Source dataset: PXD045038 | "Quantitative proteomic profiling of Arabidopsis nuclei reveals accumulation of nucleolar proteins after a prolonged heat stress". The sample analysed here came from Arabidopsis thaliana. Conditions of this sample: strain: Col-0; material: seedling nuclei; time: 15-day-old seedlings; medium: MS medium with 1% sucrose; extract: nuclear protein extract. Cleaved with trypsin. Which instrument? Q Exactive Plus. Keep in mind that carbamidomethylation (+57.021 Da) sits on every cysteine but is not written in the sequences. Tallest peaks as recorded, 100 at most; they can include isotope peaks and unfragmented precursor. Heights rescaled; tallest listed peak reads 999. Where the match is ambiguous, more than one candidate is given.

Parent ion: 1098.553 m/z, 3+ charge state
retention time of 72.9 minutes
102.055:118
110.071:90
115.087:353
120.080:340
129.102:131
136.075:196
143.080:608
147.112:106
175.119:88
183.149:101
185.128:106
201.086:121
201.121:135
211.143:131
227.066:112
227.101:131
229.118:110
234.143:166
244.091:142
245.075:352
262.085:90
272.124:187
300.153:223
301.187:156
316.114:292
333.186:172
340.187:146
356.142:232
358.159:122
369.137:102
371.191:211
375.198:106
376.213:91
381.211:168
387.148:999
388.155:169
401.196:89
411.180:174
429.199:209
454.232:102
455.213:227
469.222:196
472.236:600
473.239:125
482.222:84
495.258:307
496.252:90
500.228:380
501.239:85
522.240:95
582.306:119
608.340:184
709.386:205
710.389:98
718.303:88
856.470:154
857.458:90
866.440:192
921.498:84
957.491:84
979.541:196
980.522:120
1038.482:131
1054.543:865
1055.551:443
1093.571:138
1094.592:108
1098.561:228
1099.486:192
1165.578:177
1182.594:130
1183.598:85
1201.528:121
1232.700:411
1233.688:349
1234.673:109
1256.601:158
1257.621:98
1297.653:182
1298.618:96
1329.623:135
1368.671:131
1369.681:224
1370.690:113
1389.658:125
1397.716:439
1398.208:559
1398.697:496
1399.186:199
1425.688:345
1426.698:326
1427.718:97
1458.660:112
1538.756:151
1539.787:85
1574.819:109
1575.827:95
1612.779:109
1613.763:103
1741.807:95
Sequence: AAEDLPEELIFHINYLGADQPTFTLNFSK (near certain)
Formula: C152H225N35O47 | Bonds covered: 18 of 28 | Precursor neutral mass: 3292.637 Da
Assigned peaks: 102.055 imm(E) | 110.071 imm(H) | 115.087 a2 | 120.080 imm(F) | 129.102 y1-H2O | 136.075 imm(Y) | 143.080 b2 | 147.112 y1 | 183.149 internal LP-CO | 201.086 internal AE | 201.121 internal DL-CO | 211.143 internal LP | 227.066 internal ED-H2O | 227.101 internal PE | 229.118 internal DL | 234.143 y2 | 244.091 internal DQ | 245.075 internal ED | 272.124 b3 | 316.114 internal AED | 356.142 internal PEE | 358.159 internal EDL | 369.137 b4-H2O | 375.198 internal LNF | 381.211 y3 | 387.148 b4 | 388.155 b4 M+1 | 455.213 internal EDLP | 472.236 a5 | 473.239 a5 M+1 | 482.222 b5-H2O | 495.258 y4 | 500.228 b5 | 582.306 internal PEELI | 608.340 y5 | 709.386 y6 | 710.389 y6 M+1 | 856.470 y7 | 957.491 y8 | 1054.543 y9 | 1055.551 y9 M+1 | 1165.578 y10-NH3 | 1182.594 y10 | 1183.598 y10 M+1 | 1297.653 y11 | 1368.671 y12 | 1397.716 y24^2+ | 1398.208 y24^2+ M+1 | 1425.688 y13 | 1426.698 y13 M+1 | 1538.756 y14